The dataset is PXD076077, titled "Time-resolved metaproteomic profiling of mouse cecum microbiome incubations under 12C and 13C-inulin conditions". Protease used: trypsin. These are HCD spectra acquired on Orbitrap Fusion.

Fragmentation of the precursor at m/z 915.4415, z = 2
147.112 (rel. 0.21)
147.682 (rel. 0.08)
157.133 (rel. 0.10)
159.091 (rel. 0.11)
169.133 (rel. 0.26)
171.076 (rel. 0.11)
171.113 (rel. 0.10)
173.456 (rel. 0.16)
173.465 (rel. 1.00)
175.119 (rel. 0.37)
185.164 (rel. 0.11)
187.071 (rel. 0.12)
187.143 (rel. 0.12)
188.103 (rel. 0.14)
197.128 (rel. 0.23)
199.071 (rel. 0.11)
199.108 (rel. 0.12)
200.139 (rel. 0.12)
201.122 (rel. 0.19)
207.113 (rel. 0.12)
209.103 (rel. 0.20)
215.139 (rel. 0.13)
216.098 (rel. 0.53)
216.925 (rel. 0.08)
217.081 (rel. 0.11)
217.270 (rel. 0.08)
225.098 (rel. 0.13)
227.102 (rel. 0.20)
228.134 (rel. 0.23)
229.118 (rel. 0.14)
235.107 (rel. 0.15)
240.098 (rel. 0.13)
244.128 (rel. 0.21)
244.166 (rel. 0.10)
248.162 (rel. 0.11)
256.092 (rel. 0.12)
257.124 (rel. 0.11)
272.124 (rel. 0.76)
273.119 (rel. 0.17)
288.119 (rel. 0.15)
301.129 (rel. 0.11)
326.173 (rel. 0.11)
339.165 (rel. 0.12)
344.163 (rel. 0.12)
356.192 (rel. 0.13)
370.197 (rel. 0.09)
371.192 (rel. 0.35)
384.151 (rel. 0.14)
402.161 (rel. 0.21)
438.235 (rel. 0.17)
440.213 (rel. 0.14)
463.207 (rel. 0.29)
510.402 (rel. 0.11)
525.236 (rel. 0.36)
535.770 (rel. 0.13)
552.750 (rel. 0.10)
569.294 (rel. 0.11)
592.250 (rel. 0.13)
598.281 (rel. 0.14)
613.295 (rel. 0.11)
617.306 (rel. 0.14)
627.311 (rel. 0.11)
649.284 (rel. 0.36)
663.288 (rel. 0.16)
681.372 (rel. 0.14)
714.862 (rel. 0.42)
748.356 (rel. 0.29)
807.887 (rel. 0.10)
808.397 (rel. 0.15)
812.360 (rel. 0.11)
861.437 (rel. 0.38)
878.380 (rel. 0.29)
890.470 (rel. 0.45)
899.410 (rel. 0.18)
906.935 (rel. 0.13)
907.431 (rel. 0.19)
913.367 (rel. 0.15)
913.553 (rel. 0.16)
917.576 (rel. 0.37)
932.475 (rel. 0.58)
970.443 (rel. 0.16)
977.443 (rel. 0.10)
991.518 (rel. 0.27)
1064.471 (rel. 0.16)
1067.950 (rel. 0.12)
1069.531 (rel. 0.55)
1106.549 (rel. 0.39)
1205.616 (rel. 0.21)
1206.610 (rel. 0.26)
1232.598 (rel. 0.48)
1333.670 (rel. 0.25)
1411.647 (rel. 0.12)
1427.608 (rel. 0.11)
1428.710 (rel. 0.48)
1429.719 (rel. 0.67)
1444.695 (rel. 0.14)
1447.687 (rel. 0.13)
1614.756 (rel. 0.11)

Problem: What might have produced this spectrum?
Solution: NTGEPVYHAIVWQC(+57.02)R
Match confidence: 0.99
Also possible: none in contention

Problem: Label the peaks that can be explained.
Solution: 175.119 (y1) | 463.207 (y3) | 649.284 (y4) | 748.356 (y5) | 861.437 (y6) | 932.475 (y7) | 1069.531 (y8) | 1232.598 (y9) | 1428.710 (y11) | 714.862 (y11++) | 807.887 (y13++) | 216.098 (b2) | 273.119 (b3) | 402.161 (b4) | 598.281 (b6) | 199.071 (b2-NH3) | 256.092 (b3-NH3) | 384.151 (b4-H2O) | 188.103 (a2) | 288.119 (TGE internal) | 326.173 (EPV internal) | 681.372 (PVYHAI internal) | 159.091 (Imm-W) | 1429.719 (y11 13C)